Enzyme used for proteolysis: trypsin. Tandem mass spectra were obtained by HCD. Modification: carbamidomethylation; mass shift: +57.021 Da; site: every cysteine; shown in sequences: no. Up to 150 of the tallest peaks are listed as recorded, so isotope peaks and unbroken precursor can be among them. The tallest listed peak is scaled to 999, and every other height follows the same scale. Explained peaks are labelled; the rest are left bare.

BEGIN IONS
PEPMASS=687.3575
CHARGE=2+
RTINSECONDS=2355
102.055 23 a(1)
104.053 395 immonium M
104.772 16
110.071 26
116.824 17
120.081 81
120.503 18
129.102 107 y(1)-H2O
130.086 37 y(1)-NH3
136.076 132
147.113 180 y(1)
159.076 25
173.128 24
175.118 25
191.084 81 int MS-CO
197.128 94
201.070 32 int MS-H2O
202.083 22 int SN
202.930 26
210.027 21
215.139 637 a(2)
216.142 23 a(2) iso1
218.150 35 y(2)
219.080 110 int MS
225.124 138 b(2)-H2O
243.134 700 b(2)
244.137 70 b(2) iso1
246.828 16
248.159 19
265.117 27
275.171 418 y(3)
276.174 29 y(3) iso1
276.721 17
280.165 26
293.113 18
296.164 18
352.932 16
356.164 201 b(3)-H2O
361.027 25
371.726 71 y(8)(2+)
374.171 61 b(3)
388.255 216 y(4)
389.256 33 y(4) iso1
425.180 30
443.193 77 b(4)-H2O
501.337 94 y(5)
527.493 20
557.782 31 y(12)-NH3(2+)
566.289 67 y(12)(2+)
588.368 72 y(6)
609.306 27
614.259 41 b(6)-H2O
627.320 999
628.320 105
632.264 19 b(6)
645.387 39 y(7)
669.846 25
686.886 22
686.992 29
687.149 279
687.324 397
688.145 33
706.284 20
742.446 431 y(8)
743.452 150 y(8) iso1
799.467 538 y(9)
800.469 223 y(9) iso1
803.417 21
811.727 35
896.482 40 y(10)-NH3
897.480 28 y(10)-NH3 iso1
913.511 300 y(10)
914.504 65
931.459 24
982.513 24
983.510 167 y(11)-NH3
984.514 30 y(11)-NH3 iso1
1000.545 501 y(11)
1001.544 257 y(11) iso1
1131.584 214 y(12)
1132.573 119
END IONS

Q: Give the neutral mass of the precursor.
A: It is 1372.700 Da, since (m/z − 1.00728) × 2 gives that value.

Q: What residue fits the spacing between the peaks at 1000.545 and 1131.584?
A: The spacing of 131.039 matches methionine (M), whose residue mass is 131.040.

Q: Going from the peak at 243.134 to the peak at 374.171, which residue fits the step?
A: Delta = 131.037; match: methionine (M) (residue mass 131.040).

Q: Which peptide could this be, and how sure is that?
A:
1. ELMSNGPGSIIGAK | almost certain